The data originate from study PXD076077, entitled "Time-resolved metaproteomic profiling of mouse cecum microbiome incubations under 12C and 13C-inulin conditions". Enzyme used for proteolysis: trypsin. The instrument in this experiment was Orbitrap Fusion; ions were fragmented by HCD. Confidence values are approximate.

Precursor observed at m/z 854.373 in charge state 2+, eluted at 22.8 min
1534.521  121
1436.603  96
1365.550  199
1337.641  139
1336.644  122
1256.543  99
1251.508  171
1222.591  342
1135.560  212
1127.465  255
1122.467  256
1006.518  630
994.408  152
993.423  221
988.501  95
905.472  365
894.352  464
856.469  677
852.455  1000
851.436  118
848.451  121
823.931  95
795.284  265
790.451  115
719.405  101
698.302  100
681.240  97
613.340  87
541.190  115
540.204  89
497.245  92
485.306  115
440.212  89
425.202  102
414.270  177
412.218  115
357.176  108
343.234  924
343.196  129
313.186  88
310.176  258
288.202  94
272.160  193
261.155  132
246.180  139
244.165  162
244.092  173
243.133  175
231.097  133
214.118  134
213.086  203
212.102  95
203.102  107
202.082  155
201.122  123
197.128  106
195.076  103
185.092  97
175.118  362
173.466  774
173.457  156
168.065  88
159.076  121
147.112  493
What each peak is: 175.118: y1, 681.240: y5, 795.284: y6, 894.352: y7, 993.423: y8, 1122.467: y9, 1251.508: y10, 1365.550: y11, 159.076: b2, 272.160: b3, 343.196: b4, 440.212: b5-NH3, 698.302: b7-NH3, 244.165: a3, 313.186: internal-VVN
Peptide candidates:
- TGLANEEVVNGC[+57.0215]C[+57.0215]ER, firm, 99%
Modifications: carbamidomethylation on C12 and carbamidomethylation on C13; Molecular formula: C66H110N22O27S2; Theoretical neutral mass: 1706.7352 Da; Share of listed intensity explained: 22%; Backbone bonds with an ion: 10 of 14; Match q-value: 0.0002; Measured neutral mass: 1706.731 Da